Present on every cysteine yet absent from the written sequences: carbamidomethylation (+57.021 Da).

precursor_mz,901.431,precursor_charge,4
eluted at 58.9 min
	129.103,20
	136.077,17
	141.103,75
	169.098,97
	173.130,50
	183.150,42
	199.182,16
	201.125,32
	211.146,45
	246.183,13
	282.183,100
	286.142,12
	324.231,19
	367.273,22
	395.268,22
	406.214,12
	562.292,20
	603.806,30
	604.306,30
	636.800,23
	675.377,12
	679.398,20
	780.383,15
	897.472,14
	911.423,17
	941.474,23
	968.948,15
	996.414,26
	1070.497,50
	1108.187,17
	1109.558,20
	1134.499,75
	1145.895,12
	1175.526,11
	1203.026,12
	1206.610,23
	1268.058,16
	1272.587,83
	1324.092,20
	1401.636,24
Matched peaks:
246.183  y_2 +VK
406.214  y_3 +C
780.383  y_6 +CTL
911.423  y_7 +M
1175.526  y_9 +TY
1272.587  y_10 +P
636.800  y_10++
1401.636  y_11 +E
1134.499  y_18++
1203.026  y_19++ +H
1324.092  y_21++ +IE
169.098  b_2 +AP
282.183  b_3 +L
395.268  b_4 +I
129.103  y_1-H2O
141.103  a_2
367.273  a_4
183.150  int. PL-CO
211.146  int. PL
286.142  int. GVE
324.231  int. PLI
136.077  immonium Y
Best hit: APLIGVEYLIEHPPEQDHYEPTYMCTLCVK
Certainty: 90%
Theoretical neutral mass: 3601.6931 Da
Intensity explained: 65%
Cleavages seen: 13 of 29
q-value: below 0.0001
From protein: non-specific serine/threonine protein kinase (LOC113492874, A0A7E5VDN2)
Location: 155-184
Protein's organism: Trichoplusia ni
Neutral mass: 3601.695 Da
Stretches of unproven order: A1-P2, G5-L9, I10-E11, P13-Y19, T22-Y23, C25-L27, V29-K30

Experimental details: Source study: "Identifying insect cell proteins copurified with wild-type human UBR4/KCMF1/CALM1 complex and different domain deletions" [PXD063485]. The sample was prepared from Trichoplusia ni. Sample conditions: strain: High Five cells; material: purified recombinant human UBR4/KCMF1/CALM1 complex with copurified insect proteins; extract: HisTrap affinity and size-exclusion purification. Enzyme used for proteolysis: trypsin. These are HCD spectra acquired on Orbitrap Exploris 480.